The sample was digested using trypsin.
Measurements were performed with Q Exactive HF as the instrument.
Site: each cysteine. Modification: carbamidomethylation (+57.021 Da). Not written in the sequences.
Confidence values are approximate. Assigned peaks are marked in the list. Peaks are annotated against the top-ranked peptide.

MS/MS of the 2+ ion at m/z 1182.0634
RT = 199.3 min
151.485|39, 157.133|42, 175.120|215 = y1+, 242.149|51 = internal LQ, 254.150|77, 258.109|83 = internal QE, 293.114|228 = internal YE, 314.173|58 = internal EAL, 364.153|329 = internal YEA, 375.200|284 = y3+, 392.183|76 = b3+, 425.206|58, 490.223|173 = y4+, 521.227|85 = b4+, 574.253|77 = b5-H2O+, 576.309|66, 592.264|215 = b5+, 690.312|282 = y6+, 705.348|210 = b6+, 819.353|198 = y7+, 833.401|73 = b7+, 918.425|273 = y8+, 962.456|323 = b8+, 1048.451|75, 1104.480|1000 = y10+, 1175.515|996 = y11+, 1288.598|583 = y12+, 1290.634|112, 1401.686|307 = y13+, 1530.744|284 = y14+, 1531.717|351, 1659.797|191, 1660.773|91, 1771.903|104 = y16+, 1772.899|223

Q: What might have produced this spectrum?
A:
1. EVYEALQELLAGEVEAEDAER 99%

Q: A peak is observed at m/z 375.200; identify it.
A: It is y3+ at m/z 375.200: the last 3 residues (AER), charge 1+.

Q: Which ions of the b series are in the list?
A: b3, b4, b5, b6, b7 and b8.